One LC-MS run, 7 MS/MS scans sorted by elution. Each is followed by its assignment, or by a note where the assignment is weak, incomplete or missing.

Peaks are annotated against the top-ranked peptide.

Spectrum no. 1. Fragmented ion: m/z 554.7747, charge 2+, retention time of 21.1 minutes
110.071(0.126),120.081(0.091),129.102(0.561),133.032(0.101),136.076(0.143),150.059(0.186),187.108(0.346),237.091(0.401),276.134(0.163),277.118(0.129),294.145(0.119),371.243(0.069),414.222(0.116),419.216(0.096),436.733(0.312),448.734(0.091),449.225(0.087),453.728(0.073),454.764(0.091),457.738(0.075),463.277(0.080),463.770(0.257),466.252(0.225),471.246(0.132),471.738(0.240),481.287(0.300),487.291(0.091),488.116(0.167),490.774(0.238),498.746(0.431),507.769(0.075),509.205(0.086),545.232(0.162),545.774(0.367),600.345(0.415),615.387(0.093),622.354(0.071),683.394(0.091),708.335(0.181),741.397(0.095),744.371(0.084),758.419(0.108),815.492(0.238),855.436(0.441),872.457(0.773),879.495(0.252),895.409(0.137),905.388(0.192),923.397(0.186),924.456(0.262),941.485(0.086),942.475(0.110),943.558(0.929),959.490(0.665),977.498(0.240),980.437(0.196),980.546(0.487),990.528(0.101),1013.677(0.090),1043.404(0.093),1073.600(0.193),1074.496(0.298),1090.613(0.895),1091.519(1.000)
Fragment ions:
150.059	y1
237.091	y2
436.733	b8²⁺
471.246	b9-H2O²⁺
471.738	b9-NH3²⁺
509.205	y5
545.774	prec-H2O²⁺
600.345	b5
683.394	b6-H2O
741.397	b7-NH3
758.419	b7
855.436	b8-NH3
872.457	b8
941.485	b9-H2O
942.475	b9-NH3
959.490	b9
980.437	y9
Putative peptide: KSRLDTGNSM
Posterior probability: 0.90
Not ruled out: -
Looks chimeric with: KTEKKTVQF, 2+, precursor 554.82. Ions: y2 294.145, b4 487.291, b5 615.387, y5 622.354, y7 879.495, b8 943.558, y8 980.546

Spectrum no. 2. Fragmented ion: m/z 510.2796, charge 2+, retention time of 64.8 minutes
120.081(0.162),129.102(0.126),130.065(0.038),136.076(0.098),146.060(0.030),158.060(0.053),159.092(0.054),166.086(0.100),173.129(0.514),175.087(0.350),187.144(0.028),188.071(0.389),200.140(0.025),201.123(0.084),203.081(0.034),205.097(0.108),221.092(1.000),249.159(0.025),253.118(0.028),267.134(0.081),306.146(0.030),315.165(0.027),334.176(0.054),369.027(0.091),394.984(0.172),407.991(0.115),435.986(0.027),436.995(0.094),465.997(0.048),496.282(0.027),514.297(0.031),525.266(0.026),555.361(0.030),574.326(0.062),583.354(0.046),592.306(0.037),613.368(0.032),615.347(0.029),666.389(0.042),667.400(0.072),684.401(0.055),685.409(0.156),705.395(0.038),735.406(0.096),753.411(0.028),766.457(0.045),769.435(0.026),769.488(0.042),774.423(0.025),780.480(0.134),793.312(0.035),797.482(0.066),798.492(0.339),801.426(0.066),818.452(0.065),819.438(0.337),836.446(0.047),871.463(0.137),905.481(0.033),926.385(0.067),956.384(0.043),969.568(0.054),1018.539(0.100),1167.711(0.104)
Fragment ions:
159.092	immonium W
173.129	a2
201.123	b2
205.097	y1
306.146	y2
315.165	b3
592.306	y5
705.395	y6
801.426	y7-H2O
819.438	y7
Putative peptide: TVNLKSATW
Posterior probability: 0.90
Not ruled out: -

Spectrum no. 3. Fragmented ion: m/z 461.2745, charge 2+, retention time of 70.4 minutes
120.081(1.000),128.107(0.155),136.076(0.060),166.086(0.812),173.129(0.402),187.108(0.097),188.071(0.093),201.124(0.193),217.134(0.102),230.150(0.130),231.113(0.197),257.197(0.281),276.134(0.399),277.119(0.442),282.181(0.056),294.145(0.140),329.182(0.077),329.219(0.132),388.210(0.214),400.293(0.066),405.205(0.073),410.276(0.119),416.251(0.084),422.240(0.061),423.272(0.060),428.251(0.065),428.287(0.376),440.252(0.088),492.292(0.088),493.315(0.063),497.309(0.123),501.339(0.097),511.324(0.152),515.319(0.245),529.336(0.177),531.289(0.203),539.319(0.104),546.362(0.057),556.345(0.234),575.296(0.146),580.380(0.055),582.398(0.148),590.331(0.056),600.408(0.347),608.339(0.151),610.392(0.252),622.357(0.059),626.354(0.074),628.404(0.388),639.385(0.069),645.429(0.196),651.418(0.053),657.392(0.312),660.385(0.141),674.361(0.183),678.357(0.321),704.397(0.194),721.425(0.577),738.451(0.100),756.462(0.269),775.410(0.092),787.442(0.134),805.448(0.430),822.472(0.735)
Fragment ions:
120.081	immonium F
166.086	y1
173.129	a2
187.108	internal-VS
201.124	b2
230.150	internal-TK
276.134	y2-H2O
277.119	y2-NH3
294.145	y2
329.182	internal-SIQ
329.219	b3
400.293	a4
410.276	b4-H2O
416.251	internal-TKVS
428.251	internal-VSIQ
428.287	b4
497.309	b5-H2O
515.319	b5
600.408	a6
610.392	b6-H2O
628.404	b6
704.397	y6-NH3
721.425	y6
738.451	b7-H2O
756.462	b7
805.448	y7-NH3
822.472	y7
Putative peptide: VTKVSIQF
Posterior probability: 0.98
Not ruled out: -

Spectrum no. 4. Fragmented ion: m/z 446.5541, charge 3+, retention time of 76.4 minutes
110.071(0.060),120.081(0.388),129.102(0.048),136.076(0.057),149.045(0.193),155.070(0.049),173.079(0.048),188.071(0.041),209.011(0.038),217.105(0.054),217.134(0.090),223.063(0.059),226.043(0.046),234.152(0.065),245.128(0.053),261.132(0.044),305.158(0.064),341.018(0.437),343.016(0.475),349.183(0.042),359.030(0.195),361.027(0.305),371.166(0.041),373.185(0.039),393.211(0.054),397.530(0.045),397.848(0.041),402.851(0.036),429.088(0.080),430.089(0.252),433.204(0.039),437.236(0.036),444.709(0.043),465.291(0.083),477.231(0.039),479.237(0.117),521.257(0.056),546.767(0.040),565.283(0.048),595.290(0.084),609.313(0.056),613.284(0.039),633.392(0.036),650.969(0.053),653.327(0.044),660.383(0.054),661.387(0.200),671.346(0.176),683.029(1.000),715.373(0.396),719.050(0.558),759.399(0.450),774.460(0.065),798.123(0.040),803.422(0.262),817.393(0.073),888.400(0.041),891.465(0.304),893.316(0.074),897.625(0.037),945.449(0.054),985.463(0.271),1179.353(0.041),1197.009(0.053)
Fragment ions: nothing assigned
Putative peptide: not identified

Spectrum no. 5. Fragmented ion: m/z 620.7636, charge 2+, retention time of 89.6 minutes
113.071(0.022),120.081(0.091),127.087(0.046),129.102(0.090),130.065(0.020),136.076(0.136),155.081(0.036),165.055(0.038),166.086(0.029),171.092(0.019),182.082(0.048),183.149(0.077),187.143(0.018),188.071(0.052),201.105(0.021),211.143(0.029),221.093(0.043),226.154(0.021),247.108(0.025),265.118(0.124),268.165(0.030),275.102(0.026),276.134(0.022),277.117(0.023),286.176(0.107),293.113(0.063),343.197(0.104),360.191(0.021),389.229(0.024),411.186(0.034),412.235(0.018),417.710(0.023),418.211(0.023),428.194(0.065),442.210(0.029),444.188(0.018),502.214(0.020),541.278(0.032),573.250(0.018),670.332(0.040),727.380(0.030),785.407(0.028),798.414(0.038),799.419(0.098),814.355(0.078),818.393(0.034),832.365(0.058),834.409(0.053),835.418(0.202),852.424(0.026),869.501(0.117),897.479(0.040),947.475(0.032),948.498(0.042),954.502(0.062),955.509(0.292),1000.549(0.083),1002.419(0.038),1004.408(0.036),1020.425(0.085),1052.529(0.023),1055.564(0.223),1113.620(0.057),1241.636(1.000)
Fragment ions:
201.105	a2
221.093	y2
442.210	b4
573.250	b5
814.355	b8-H2O
832.365	b8
1002.419	b10-H2O
1020.425	b10
Putative peptide: MPNVMTGTMGMA
Posterior probability: 0.90
Not ruled out: -

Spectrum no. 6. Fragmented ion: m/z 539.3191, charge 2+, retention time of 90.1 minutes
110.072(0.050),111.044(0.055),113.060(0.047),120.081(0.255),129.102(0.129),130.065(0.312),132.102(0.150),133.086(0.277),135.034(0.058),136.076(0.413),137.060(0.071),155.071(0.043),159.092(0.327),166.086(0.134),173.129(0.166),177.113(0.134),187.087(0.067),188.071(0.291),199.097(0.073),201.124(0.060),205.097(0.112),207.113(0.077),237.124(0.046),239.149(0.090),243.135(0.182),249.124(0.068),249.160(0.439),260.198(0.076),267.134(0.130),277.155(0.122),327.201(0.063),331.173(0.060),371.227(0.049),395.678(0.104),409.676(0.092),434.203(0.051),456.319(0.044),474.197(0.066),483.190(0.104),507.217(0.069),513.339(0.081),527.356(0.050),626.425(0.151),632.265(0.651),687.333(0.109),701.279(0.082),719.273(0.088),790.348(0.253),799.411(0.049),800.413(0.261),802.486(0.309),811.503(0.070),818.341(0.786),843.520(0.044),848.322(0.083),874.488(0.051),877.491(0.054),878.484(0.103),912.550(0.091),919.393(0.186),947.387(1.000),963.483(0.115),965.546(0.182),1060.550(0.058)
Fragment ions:
120.081	immonium F
166.086	y1
249.124	y2-H2O
267.134	y2
434.203	y4-H2O
513.339	b5
626.425	b6
811.503	b8
912.550	b9
Putative peptide: KSLALLGQTF
Posterior probability: 0.85
Not ruled out: -

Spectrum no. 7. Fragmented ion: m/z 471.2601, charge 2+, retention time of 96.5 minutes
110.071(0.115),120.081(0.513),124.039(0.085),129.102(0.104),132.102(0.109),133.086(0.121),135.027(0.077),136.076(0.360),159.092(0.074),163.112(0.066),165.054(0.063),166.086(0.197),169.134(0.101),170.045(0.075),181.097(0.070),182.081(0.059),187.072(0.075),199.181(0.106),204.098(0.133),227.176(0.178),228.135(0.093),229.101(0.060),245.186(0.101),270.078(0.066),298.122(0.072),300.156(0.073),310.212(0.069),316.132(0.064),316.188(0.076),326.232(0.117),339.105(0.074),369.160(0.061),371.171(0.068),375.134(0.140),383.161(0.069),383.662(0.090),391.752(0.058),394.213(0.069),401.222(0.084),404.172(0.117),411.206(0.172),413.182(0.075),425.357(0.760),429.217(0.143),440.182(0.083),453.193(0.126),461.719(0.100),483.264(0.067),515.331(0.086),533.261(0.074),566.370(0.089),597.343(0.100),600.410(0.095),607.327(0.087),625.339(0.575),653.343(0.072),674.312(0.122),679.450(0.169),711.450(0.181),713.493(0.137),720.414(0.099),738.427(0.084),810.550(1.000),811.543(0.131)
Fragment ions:
187.072	y2-NH3
204.098	y2
229.101	b2
298.122	b3-H2O
300.156	y3-NH3
316.132	b3
401.222	a4
411.206	b4-H2O
429.217	b4
597.343	a6
607.327	b6-H2O
625.339	b6
720.414	b7-H2O
738.427	b7
Putative peptide: MPSIPVLNA
Posterior probability: 0.90
Not ruled out: -

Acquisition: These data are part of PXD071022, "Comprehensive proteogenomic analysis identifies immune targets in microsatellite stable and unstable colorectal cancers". The sample under study is from Homo sapiens. The workflow contained no protease digestion step. Data were collected on Orbitrap Ascend.